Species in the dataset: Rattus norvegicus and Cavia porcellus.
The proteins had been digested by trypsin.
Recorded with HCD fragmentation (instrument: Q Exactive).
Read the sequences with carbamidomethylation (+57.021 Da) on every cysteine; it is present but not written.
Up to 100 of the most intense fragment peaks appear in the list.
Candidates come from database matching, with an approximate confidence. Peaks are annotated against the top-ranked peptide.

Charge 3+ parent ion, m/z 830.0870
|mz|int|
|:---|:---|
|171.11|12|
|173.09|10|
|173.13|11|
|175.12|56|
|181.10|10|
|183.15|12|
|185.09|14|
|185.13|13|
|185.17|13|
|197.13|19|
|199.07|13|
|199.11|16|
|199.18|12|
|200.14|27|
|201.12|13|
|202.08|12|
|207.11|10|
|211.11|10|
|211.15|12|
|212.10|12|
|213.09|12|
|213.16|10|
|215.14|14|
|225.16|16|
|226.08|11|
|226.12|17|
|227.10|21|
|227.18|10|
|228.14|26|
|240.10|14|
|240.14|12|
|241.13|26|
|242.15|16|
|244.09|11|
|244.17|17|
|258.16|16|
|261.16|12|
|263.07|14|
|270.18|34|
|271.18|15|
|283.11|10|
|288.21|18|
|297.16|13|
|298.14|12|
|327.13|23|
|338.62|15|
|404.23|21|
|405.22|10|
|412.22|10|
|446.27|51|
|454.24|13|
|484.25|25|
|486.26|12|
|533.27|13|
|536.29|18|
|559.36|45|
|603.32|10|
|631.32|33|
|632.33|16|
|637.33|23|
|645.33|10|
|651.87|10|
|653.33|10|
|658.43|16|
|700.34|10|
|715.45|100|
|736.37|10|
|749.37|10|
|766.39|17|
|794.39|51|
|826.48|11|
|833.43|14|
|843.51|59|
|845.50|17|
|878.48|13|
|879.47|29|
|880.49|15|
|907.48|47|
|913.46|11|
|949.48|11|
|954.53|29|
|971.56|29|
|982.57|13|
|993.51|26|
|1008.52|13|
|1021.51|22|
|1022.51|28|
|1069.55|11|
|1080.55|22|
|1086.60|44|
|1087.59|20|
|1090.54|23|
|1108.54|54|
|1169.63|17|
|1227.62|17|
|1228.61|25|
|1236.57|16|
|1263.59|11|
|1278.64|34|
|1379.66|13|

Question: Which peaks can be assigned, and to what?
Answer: 173.13 -> IS-CO internal | 175.12 -> y1 | 185.13 -> AI internal | 185.17 -> VI-CO internal | 199.11 -> PE-CO internal | 200.14 -> LN-CO internal | 201.12 -> IS internal | 202.08 -> NS internal | 213.16 -> VI internal | 227.10 -> PE internal | 228.14 -> LN internal | 241.13 -> b2-NH3 | 244.09 -> DQ internal | 258.16 -> b2 | 263.07 -> M(ox)D internal | 270.18 -> GVI internal | 271.18 -> y2-NH3 | 288.21 -> y2 | 446.27 -> y4 | 454.24 -> b7++ | 484.25 -> b4 | 559.36 -> y5 | 631.32 -> b5 | 658.43 -> y6 | 715.45 -> y7 | 766.39 -> a6 | 794.39 -> b6 | 826.48 -> y8-NH3 | 843.51 -> y8 | 879.47 -> a7 | 907.48 -> b7 | 954.53 -> y9-NH3 | 971.56 -> y9 | 1021.51 -> b8 | 1069.55 -> y10-NH3 | 1080.55 -> a9 | 1086.60 -> y10 | 1090.54 -> b9-H2O | 1108.54 -> b9 | 1169.63 -> y11-CH4SO

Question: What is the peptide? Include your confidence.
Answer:
* TRPEFYLNSFM(ox)DQQGVISAIR: 99%

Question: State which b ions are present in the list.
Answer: b2, b4, b5, b6, b7, b8 and b9.

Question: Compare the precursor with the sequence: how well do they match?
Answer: The error is +7.0 ppm relative to the theoretical m/z of 830.0812.